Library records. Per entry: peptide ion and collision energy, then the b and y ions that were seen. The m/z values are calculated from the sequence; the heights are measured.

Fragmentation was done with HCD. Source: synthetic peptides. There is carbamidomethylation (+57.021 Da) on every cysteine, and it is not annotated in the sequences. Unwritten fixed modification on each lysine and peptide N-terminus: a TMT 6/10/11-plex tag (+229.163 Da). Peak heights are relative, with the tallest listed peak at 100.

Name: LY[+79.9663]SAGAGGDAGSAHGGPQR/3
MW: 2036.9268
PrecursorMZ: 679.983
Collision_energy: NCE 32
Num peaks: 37
175.119 22 y1
326.170 68 y6(2+)
343.254 8 b1
361.688 14 y7(2+)
400.230 8 y3
405.204 18 y8(2+)
433.715 32 y9(2+)
457.252 19 y4
469.234 95 y10(2+)
514.273 100 y5
526.747 15 y11(2+)
555.258 18 y12(2+)
583.768 32 y13(2+)
619.287 9 y14(2+)
647.798 13 y15(2+)
651.332 54 y6
673.316 10 b3
722.369 32 y7
744.353 30 b4
762.838 24 b14(2+)
791.348 14 b15(2+)
801.375 55 b5
809.401 20 y8
819.859 10 b16(2+)
848.347 5 y18(2+)
866.423 52 y9
872.412 47 b6
929.433 13 b7
932.415 13 b18(2+)
937.460 19 y10
986.455 12 b8
1052.487 10 y11
1101.482 46 b9
1109.508 5 y12
1166.530 14 y13
1172.519 12 b10
1229.540 5 b11

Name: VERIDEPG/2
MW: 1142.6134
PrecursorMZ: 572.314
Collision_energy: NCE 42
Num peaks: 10
173.092 41 y2
329.239 11 b1
364.237 2 b4(2+)
421.750 100 b5(2+)
458.281 10 b2
486.272 11 b6(2+)
534.798 1 b7(2+)
614.382 3 b3
815.389 5 y7
842.493 4 b5

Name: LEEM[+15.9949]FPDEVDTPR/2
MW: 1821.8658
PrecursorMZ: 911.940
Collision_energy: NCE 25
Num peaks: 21
175.119 7 y1
272.172 14 y2
343.254 20 b1
373.219 100 y3
472.297 19 b2
488.246 4 y4
587.315 15 y5
601.339 19 b3
716.357 50 y6
748.375 9 b4
895.443 17 b5
928.437 19 y8
1075.505 8 y9
1107.523 22 b7
1222.541 5 y10
1236.566 7 b8
1335.634 3 b9
1351.583 4 y11
1450.661 27 b10
1480.626 7 y12
1551.709 5 b11

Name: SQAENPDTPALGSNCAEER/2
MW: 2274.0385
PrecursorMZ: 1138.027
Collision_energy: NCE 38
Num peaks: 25
175.119 29 y1
304.162 31 y2
317.202 34 b1
433.204 5 y3
445.261 57 b2
504.241 9 y4
516.298 40 b3
645.341 83 b4
664.272 8 y5
759.383 100 b5
778.315 5 y6
856.436 8 b6
865.347 7 y7
922.368 24 y8
971.463 62 b7
1035.452 9 y9
1072.511 18 b8
1106.490 6 y10
1203.542 44 y11
1240.601 6 b10
1304.590 49 y12
1353.685 3 b11
1419.617 4 y13
1516.670 20 y14
1630.713 3 y15

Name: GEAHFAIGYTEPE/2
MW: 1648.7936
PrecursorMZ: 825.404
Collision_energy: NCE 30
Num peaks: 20
148.060 6 y1
245.113 100 y2
374.156 2 y3
416.234 3 b2
421.722 64 b6(2+)
478.264 25 b7(2+)
487.271 6 b3
506.774 46 b8(2+)
588.306 13 b9(2+)
624.330 20 b4
638.830 8 b10(2+)
703.351 15 b11(2+)
751.878 1 b12(2+)
771.399 13 b5
842.436 20 b6
955.520 14 b7
1012.541 6 b8
1175.605 4 b9
1276.652 2 b10
1405.695 6 b11

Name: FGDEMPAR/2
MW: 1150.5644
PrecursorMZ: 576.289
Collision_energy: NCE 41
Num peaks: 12
175.119 100 y1
343.209 20 y3
377.239 16 b1
434.260 7 b2
474.249 31 y4
549.287 67 b3
603.292 45 y5
678.330 67 b4
718.319 3 y6
775.340 11 y7
809.370 33 b5
906.423 4 b6

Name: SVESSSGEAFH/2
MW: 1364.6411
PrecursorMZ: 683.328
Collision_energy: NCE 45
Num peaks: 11
156.077 100 y1
303.145 9 y2
317.202 18 b1
416.271 14 b2
545.313 27 b3
632.345 13 b4
719.377 9 b5
806.409 5 b6
863.431 15 b7
992.473 20 b8
1063.510 4 b9

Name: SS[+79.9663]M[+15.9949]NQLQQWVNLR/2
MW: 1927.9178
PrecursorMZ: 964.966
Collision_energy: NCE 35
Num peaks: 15
175.119 87 y1
288.203 23 y2
317.202 100 b1
402.246 57 y3
484.201 16 b2
501.314 33 y4
687.394 43 y5
745.279 6 b4
815.452 34 y6
873.338 8 b5
943.511 46 y7
1056.595 36 y8
1114.480 9 b7
1242.539 7 b8
1298.696 28 y10

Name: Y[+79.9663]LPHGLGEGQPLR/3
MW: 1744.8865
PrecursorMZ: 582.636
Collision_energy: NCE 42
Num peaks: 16
175.119 58 y1
288.203 5 y2
385.256 12 y3
410.701 39 b4(2+)
439.212 33 b5(2+)
473.200 55 b1
524.265 5 b7(2+)
570.336 26 y5
586.284 100 b2
588.786 11 b8(2+)
681.326 6 b10(2+)
683.337 16 b3
699.378 10 y6
756.400 41 y7
869.484 13 y8
926.505 46 y9

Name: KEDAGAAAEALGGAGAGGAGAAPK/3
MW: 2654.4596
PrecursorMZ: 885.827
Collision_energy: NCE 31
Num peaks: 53
358.739 1 b2(2+)
376.276 7 y1
416.252 12 b3(2+)
473.328 81 y2
480.282 1 b5(2+)
493.285 1 y10(2+)
515.800 5 b6(2+)
528.804 2 y11(2+)
544.366 28 y3
551.319 12 b7(2+)
557.314 2 y12(2+)
585.825 3 y13(2+)
586.837 17 b8(2+)
587.428 2 b1
615.403 11 y4
642.367 3 y14(2+)
651.359 56 b9(2+)
672.424 35 y5
677.886 3 y15(2+)
686.877 100 b10(2+)
716.471 1 b2
743.419 54 b11(2+)
771.930 33 b12(2+)
800.441 50 b13(2+)
831.498 7 b3
835.959 40 b14(2+)
857.504 44 y8
864.470 42 b15(2+)
899.989 32 b16(2+)
902.535 2 b4
928.499 23 b17(2+)
957.010 16 b18(2+)
959.556 1 b5
985.563 32 y10
992.529 18 b19(2+)
1021.039 11 b20(2+)
1030.593 5 b6
1056.558 20 b21(2+)
1092.077 13 b22(2+)
1101.630 7 b7
1113.621 12 y12
1170.643 32 y13
1172.668 8 b8
1283.727 7 y14
1301.710 10 b9
1354.764 4 y15
1372.747 13 b10
1483.807 1 y16
1485.831 10 b11
1542.853 6 b12
1599.874 3 b13
1670.911 4 b14
1727.933 2 b15